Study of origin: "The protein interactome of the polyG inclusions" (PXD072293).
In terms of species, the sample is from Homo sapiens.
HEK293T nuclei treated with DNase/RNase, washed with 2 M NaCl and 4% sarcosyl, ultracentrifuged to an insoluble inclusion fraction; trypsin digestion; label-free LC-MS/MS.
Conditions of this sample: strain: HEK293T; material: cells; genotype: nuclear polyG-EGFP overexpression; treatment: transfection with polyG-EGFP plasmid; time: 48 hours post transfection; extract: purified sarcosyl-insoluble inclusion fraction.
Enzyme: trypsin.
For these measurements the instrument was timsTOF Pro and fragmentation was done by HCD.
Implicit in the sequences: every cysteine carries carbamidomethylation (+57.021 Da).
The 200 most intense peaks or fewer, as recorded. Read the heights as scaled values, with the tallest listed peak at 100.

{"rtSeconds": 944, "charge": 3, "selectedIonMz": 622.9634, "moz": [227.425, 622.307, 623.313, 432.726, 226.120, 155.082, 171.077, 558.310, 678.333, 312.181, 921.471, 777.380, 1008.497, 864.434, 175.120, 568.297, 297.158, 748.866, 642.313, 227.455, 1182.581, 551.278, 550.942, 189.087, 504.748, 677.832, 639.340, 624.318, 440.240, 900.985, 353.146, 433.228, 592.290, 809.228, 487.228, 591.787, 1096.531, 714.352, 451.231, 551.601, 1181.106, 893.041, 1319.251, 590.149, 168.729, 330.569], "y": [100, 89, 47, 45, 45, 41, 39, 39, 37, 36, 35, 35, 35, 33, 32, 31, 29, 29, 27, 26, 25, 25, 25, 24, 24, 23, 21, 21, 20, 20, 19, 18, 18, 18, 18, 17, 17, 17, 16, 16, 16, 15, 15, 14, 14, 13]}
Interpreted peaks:
175.120 → y1
312.181 → y2
440.240 → y3
568.297 → y4
639.340 → y5
864.434 → y7
432.726 → y7^2
921.471 → y8
1008.497 → y9
504.748 → y9^2
1182.581 → y11
591.787 → y11^2
642.313 → y12^2
677.832 → y13^2
748.866 → y15^2
777.380 → y16^2
550.942 → y17^3
353.146 → b4-H2O
189.087 → a2
155.082 → internal-PG
226.120 → internal-PQ
297.158 → internal-PQA
433.228 → y7^2 M+1
551.278 → y17^3 M+1
592.290 → y11^2 M+1
678.333 → y13^2 M+1
Proposed peptides:
1) ESPGAAATSSSGPQAQQHR - 99%
Formula: C74H119N27O30
Explained intensity: 57%
Bonds covered: 14 of 18
Taxon: Homo sapiens
Neutral mass: 1865.868 Da
Order taken from the database: E1-S2, P13-Q14